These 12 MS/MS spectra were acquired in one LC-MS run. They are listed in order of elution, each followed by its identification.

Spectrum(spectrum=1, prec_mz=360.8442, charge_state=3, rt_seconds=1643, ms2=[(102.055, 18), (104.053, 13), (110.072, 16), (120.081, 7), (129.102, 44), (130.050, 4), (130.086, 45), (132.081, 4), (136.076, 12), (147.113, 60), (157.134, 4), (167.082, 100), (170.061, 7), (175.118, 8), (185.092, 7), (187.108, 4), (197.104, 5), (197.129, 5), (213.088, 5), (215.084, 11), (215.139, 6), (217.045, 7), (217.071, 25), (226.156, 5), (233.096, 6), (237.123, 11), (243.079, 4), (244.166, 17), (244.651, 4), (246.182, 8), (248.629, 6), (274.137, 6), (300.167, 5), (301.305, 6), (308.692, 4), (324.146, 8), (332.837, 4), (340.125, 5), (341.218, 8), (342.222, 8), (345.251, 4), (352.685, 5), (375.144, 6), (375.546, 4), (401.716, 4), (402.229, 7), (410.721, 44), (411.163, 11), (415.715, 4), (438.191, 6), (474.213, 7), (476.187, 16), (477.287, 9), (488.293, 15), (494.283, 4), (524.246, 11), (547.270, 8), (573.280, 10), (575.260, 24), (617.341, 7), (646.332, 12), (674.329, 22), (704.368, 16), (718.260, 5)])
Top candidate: EMTCRDVVK
Match confidence: confident, 99%
Runners-up: n/a
Mods: none
Cleavages seen: 5 of 8
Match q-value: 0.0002
Explained peaks: 147.113 is y1; 246.182 is y2; 345.251 is y3; 308.692 is y5^2+; 410.721 is y7^2+; 129.102 is y1-H2O; 130.086 is y1-NH3; 401.716 is y7-H2O^2+; 243.079 is b2-H2O; 718.260 is b6-H2O; 102.055 is a1; 233.096 is a2; 375.144 is CRD internal; 474.213 is CRDV internal; 104.053 is immonium M

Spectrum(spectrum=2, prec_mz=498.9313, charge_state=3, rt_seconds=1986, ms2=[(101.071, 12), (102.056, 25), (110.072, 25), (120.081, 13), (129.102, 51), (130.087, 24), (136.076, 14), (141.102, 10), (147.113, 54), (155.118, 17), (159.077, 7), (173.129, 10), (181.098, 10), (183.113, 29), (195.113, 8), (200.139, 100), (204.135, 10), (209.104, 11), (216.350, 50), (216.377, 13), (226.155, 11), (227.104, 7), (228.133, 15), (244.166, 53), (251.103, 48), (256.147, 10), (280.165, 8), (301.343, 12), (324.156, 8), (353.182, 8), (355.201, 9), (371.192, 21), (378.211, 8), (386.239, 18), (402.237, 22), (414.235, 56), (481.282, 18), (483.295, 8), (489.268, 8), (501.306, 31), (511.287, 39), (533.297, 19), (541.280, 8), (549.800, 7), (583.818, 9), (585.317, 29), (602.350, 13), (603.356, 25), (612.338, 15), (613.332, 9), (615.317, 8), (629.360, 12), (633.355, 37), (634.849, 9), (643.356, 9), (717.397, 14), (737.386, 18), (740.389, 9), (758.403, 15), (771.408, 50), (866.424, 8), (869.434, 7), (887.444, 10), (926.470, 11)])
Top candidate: KGEVPPEEQGPSIK
Match confidence: confident, 99%
Runners-up: n/a
Mods: none
Cleavages seen: 7 of 13
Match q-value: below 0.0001
Explained peaks: 147.113 is y1; 501.306 is y5; 629.360 is y6; 758.403 is y7; 887.444 is y8; 541.280 is y10^2+; 414.235 is b4; 511.287 is b5; 256.147 is b5^2+; 737.386 is b7; 866.424 is b8; 129.102 is y1-H2O; 130.087 is y1-NH3; 483.295 is y5-H2O; 612.338 is y6-NH3; 740.389 is y7-H2O; 371.192 is y7-NH3^2+; 869.434 is y8-H2O; 386.239 is a4; 324.156 is PPE internal; 101.071 is immonium Q; 102.056 is immonium E

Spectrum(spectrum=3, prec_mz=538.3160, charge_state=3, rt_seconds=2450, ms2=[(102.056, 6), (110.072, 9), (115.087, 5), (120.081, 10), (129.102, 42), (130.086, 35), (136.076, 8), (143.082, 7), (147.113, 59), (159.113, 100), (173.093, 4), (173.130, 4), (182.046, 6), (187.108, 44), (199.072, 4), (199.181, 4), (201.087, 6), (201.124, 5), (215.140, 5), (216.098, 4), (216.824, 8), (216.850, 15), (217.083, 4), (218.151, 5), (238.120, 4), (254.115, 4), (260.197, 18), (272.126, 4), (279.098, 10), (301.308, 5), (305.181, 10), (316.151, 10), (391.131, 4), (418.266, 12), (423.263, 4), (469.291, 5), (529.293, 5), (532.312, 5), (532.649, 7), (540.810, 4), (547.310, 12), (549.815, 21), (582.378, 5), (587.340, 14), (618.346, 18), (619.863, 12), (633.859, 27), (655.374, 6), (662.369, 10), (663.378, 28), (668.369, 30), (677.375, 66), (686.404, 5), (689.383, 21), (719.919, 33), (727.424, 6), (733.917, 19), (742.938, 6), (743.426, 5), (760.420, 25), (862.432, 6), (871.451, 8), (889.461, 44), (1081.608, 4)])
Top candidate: AAAVRRVMAATPASLK
Match confidence: probable, 90%
Runners-up: n/a
Mods: none
Cleavages seen: 7 of 15
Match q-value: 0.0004
Explained peaks: 147.113 is y1; 260.197 is y2; 418.266 is y4; 143.082 is b2; 469.291 is b5; 549.815 is b11^2+; 633.859 is b13^2+; 677.375 is b14^2+; 733.917 is b15^2+; 129.102 is y1-H2O; 130.086 is y1-NH3; 201.124 is y4-NH3^2+; 727.424 is y14-NH3^2+; 540.810 is b11-H2O^2+; 668.369 is b14-H2O^2+; 115.087 is a2; 532.312 is parent-H2O^3+; 532.649 is parent-H2O^3+ M+1
Likely interfering peptide: SVEAAAELSAK (2+, m/z 538.29): 187.108 is b2; 218.151 is y2; 305.181 is y3; 316.151 is b3; 547.310 is y5; 618.346 is y6; 689.383 is y7; 760.420 is y8; 889.461 is y9

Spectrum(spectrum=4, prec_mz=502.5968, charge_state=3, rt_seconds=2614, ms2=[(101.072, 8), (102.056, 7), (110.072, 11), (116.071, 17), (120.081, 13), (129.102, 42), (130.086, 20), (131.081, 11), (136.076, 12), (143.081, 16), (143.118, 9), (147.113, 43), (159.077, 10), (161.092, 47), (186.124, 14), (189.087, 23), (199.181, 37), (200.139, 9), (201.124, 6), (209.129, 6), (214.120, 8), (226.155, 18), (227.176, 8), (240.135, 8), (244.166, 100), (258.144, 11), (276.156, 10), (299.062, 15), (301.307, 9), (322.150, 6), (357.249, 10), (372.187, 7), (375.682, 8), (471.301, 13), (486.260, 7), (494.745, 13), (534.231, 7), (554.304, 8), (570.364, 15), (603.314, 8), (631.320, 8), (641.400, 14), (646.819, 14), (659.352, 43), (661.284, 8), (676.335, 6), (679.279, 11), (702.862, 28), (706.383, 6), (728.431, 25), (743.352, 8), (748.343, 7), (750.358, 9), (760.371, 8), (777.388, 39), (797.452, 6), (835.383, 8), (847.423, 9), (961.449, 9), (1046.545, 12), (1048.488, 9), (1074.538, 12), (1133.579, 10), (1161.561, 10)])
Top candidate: TSGSRCSVSAVNLPK
Match confidence: confident, 99%
Runners-up: n/a
Mods: none
Cleavages seen: 9 of 14
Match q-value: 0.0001
Explained peaks: 147.113 is y1; 244.166 is y2; 357.249 is y3; 570.364 is y5; 641.400 is y6; 728.431 is y7; 659.352 is y13^2+; 702.862 is y14^2+; 189.087 is b2; 679.279 is b7; 129.102 is y1-H2O; 130.086 is y1-NH3; 226.155 is y2-H2O; 161.092 is a2; 131.081 is SA-CO internal; 159.077 is SA internal; 186.124 is VN-CO internal; 214.120 is VN internal; 240.135 is VSA-H2O internal; 258.144 is VSA internal; 372.187 is SAVN internal

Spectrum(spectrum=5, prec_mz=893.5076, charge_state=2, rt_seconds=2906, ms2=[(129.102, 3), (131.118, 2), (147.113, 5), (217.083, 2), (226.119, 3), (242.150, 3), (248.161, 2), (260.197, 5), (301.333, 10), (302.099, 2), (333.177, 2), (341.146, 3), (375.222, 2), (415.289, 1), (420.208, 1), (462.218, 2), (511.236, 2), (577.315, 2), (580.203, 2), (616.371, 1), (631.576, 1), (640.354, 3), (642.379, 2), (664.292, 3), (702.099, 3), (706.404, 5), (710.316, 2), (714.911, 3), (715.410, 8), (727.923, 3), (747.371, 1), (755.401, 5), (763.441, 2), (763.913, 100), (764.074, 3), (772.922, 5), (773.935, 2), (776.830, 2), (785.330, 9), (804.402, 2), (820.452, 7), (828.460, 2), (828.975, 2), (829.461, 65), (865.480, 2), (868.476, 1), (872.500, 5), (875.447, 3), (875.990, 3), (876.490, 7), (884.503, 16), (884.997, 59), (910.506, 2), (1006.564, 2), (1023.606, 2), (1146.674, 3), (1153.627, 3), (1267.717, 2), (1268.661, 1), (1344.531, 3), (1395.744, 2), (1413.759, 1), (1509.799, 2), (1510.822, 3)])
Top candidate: LQNQRGGRIFLQDIK
Match confidence: confident, 99%
Runners-up: n/a
Mods: none
Cleavages seen: 9 of 14
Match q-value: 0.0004
Explained peaks: 147.113 is y1; 260.197 is y2; 375.222 is y3; 616.371 is y5; 763.441 is y6; 1146.674 is y10; 772.922 is y13^2+; 242.150 is b2; 640.354 is b5; 910.506 is b8; 642.379 is b11^2+; 706.404 is b12^2+; 763.913 is b13^2+; 820.452 is b14^2+; 129.102 is y1-H2O; 828.460 is y14-NH3^2+; 1006.564 is b9-NH3; 1153.627 is b10-NH3; 577.315 is b10-NH3^2+; 1509.799 is b13-NH3; 755.401 is b13-NH3^2+; 884.503 is parent-H2O^2+; 884.997 is parent-NH3^2+

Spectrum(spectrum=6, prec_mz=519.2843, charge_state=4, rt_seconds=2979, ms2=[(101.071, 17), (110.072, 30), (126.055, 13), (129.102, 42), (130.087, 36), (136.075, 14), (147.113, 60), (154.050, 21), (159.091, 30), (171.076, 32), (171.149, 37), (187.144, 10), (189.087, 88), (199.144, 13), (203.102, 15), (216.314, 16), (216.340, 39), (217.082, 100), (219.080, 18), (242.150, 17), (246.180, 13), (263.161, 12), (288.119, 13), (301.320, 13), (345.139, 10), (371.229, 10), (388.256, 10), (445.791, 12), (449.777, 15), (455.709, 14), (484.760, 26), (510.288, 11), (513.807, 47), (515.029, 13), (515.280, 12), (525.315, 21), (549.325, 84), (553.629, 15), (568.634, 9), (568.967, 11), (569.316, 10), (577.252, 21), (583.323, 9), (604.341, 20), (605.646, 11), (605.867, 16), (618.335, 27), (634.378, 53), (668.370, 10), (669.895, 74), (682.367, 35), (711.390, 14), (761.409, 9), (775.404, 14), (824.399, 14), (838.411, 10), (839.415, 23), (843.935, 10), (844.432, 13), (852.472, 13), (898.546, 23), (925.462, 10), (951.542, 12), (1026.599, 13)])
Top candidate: DMIARPRQPVAQWHQLK
Match confidence: probable, 90%
Runners-up: n/a
Mods: none
Cleavages seen: 7 of 16
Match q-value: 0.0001
Explained peaks: 147.113 is y1; 388.256 is y3; 525.315 is y4; 263.161 is y4^2+; 711.390 is y5; 484.760 is b8^2+; 618.335 is b11^2+; 682.367 is b12^2+; 775.404 is b13^2+; 843.935 is b14^2+; 605.646 is b15^3+; 129.102 is y1-H2O; 130.087 is y1-NH3; 371.229 is y3-NH3; 219.080 is a2; 515.029 is parent-NH3^4+; 101.071 is immonium Q; 110.072 is immonium H; 159.091 is immonium W; 515.280 is parent-NH3^4+ M+1; 844.432 is b14^2+ M+1

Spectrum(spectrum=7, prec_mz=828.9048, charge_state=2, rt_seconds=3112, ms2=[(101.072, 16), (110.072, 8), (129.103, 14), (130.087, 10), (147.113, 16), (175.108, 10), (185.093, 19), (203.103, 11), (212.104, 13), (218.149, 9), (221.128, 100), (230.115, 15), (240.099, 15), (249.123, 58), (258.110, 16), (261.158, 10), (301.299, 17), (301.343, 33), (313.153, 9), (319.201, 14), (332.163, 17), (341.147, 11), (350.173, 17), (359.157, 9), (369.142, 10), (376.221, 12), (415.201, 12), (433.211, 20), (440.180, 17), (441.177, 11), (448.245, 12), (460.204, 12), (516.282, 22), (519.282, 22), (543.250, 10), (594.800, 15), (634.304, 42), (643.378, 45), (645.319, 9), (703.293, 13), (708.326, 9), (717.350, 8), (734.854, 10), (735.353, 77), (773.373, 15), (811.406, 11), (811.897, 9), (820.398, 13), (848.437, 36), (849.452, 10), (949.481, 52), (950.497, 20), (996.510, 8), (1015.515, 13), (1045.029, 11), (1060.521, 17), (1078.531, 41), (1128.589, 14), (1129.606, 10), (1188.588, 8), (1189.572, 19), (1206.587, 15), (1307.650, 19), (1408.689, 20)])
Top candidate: EQEAAIEIQEPSANK
Match confidence: confident, 98%
Runners-up: n/a
Mods: none
Cleavages seen: 8 of 14
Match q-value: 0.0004
Explained peaks: 147.113 is y1; 261.158 is y2; 516.282 is y5; 645.319 is y6; 773.373 is y7; 1015.515 is y9; 1128.589 is y10; 258.110 is b2; 129.103 is y1-H2O; 130.087 is y1-NH3; 240.099 is b2-H2O; 369.142 is b3-H2O; 440.180 is b4-H2O; 230.115 is a2; 359.157 is a3; 820.398 is parent-NH3^2+; 101.072 is immonium Q
Likely interfering peptide: TFTTQETITNAETAK (2+, m/z 828.41): 218.149 is y2; 249.123 is b2; 319.201 is y3; 350.173 is b3; 448.245 is y4; 519.282 is y5; 708.326 is b6

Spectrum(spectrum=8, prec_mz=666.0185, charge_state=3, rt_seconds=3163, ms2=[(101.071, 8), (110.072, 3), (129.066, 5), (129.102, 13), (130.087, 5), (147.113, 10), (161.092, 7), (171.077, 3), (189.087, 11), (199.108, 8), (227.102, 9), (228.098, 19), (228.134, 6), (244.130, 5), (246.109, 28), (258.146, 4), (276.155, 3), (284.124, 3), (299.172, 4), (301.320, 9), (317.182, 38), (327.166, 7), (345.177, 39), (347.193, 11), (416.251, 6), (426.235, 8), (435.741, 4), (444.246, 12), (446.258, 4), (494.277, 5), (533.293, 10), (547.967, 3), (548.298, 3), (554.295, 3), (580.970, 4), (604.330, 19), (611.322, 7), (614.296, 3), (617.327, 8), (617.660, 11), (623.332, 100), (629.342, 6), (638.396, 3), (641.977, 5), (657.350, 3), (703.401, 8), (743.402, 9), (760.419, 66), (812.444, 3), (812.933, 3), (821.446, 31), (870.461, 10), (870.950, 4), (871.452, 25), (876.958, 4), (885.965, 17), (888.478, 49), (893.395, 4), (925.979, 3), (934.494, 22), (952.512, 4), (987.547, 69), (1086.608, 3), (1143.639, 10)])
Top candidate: GAPEGVIDRCTHIRVGSTK
Match confidence: probable, 90%
Runners-up: n/a
Mods: none
Cleavages seen: 6 of 18
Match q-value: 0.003
Explained peaks: 147.113 is y1; 629.342 is y11^2+; 743.402 is y13^2+; 821.446 is y15^2+; 885.965 is y16^2+; 934.494 is y17^2+; 623.332 is y17^3+; 129.066 is b2; 129.102 is y1-H2O; 130.087 is y1-NH3; 317.182 is y3-H2O; 812.444 is y15-H2O^2+; 812.933 is y15-NH3^2+; 876.958 is y16-H2O^2+; 925.979 is y17-NH3^2+; 101.071 is a2; 244.130 is VGS internal; 284.124 is PEG internal; 110.072 is immonium H
Likely interfering peptide: TSGVVQGVASVAEK (2+, m/z 666.36): 189.087 is b2; 246.109 is b3; 276.155 is y2; 345.177 is b4; 347.193 is y3; 444.246 is b5; 446.258 is y4; 533.293 is y5; 604.330 is y6; 703.401 is y7; 760.419 is y8; 888.478 is y9; 987.547 is y10; 1143.639 is y12

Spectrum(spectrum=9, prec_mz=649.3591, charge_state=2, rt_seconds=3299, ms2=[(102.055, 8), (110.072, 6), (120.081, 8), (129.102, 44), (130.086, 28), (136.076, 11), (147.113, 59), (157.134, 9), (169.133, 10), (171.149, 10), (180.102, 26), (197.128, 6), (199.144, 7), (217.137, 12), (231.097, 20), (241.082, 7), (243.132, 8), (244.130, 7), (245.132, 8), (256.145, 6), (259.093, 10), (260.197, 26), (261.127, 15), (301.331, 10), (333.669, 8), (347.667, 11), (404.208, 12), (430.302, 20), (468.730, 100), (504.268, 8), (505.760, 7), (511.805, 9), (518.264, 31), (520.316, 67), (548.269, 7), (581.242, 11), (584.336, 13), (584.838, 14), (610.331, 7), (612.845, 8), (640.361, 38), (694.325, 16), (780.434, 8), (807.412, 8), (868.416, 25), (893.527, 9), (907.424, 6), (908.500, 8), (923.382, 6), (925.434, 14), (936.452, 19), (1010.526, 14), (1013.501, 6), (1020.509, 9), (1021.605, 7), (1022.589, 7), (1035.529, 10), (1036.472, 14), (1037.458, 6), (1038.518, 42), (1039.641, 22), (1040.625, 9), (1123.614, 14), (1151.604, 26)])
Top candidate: EEPQRLDGLLK
Match confidence: confident, 99%
Runners-up: n/a
Mods: none
Cleavages seen: 6 of 10
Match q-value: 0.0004
Explained peaks: 147.113 is y1; 260.197 is y2; 430.302 is y4; 520.316 is y9^2+; 584.838 is y10^2+; 259.093 is b2; 868.416 is b7; 925.434 is b8; 1038.518 is b9; 1151.604 is b10; 129.102 is y1-H2O; 130.086 is y1-NH3; 511.805 is y9-NH3^2+; 241.082 is b2-H2O; 907.424 is b8-H2O; 1020.509 is b9-H2O; 102.055 is a1; 231.097 is a2; 1010.526 is a9; 1123.614 is a10; 610.331 is PQRLD internal

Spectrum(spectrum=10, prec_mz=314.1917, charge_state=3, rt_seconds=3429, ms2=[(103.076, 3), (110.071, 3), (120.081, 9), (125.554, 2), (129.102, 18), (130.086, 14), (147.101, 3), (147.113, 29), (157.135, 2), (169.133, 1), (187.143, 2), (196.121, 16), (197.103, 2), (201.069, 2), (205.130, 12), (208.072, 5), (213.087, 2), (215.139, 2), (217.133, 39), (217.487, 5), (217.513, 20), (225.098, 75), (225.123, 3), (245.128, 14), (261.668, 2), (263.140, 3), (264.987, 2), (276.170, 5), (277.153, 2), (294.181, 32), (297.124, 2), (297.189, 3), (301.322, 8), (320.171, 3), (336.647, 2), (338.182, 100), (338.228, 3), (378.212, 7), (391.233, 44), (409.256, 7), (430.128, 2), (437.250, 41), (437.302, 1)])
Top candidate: SHIVIPFK
Match confidence: confident, 99%
Runners-up: n/a
Mods: none
Cleavages seen: 6 of 7
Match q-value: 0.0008
Explained peaks: 147.113 is y1; 294.181 is y2; 391.233 is y3; 196.121 is y3^2+; 225.098 is b2; 338.182 is b3; 437.250 is b4; 129.102 is y1-H2O; 130.086 is y1-NH3; 276.170 is y2-H2O; 277.153 is y2-NH3; 320.171 is b3-H2O; 197.103 is a2; 409.256 is a4; 217.133 is PF-CO internal; 245.128 is PF internal; 110.071 is immonium H; 120.081 is immonium F

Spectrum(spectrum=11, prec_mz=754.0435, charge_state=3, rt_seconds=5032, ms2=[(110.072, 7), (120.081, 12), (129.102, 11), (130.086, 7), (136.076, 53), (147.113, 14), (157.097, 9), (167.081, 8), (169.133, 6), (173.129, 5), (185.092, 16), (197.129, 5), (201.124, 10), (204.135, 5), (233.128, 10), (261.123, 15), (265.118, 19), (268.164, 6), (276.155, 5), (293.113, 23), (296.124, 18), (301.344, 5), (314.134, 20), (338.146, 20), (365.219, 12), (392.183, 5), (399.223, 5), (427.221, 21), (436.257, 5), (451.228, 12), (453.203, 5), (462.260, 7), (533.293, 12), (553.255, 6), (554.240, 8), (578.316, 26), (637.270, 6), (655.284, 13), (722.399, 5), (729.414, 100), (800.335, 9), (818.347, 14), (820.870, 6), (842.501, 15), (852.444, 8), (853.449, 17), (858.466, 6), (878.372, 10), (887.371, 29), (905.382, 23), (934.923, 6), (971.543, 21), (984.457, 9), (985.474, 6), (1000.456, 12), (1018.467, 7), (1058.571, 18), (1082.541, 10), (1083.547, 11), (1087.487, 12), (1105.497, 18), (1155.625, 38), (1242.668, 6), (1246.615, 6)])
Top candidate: AEHICTYSLSPSELPVASVEK
Match confidence: confident, 99%
Runners-up: n/a
Mods: none
Cleavages seen: 16 of 20
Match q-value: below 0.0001
Explained peaks: 147.113 is y1; 276.155 is y2; 462.260 is y4; 533.293 is y5; 729.414 is y7; 842.501 is y8; 971.543 is y9; 1058.571 is y10; 1155.625 is y11; 578.316 is y11^2+; 1242.668 is y12; 338.146 is b3; 451.228 is b4; 554.240 is b5; 655.284 is b6; 818.347 is b7; 905.382 is b8; 1018.467 is b9; 1105.497 is b10; 553.255 is b10^2+; 129.102 is y1-H2O; 130.086 is y1-NH3; 637.270 is b6-H2O; 800.335 is b7-H2O; 887.371 is b8-H2O; 1000.456 is b9-H2O; 1087.487 is b10-H2O; 157.097 is SP-CO internal; 167.081 is SP-H2O internal; 169.133 is PV-CO internal; 173.129 is SL-CO internal; 185.092 is SP internal; 197.129 is PV internal; 201.124 is SL internal; 265.118 is TY internal; 268.164 is PVA internal; 296.124 is PSE-H2O internal; 314.134 is PSE internal; 427.221 is PSEL internal; 110.072 is immonium H; 136.076 is immonium Y

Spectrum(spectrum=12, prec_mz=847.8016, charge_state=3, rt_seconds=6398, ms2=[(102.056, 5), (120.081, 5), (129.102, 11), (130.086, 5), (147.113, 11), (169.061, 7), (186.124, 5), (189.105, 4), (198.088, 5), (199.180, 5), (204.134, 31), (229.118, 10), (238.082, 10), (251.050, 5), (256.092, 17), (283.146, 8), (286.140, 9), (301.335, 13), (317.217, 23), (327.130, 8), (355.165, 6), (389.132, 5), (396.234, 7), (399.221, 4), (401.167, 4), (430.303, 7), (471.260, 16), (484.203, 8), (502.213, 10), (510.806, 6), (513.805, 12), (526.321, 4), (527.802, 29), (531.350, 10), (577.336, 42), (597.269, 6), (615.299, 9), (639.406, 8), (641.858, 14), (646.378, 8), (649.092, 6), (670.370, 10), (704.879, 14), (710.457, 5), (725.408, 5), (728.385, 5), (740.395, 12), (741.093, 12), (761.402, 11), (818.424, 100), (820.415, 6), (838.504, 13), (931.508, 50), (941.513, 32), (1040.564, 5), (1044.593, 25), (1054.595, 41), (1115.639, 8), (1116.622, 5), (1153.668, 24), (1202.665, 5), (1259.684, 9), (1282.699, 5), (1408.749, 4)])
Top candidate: LPLTTLAQCLVEGSAILGDDTLLGK
Match confidence: confident, 98%
Runners-up: n/a
Mods: none
Cleavages seen: 19 of 24
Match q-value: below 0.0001
Explained peaks: 147.113 is y1; 204.134 is y2; 317.217 is y3; 430.303 is y4; 531.350 is y5; 646.378 is y6; 761.402 is y7; 818.424 is y8; 931.508 is y9; 1044.593 is y10; 1115.639 is y11; 1202.665 is y12; 1259.684 is y13; 526.321 is b5; 639.406 is b6; 838.504 is b8; 941.513 is b9; 1054.595 is b10; 1153.668 is b11; 1282.699 is b12; 129.102 is y1-H2O; 130.086 is y1-NH3; 186.124 is y2-H2O; 1408.749 is b14-H2O; 229.118 is VE internal; 286.140 is VEG internal; 389.132 is GDDT internal; 399.221 is LVEG internal; 401.167 is LGDD internal; 102.056 is immonium E

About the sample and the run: Species of origin: Mus musculus. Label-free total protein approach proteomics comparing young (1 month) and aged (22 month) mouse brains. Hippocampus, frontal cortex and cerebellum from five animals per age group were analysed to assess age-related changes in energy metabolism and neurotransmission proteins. Cleavage enzyme: trypsin. Peptides were fragmented with HCD and the spectra were recorded on Q Exactive HF.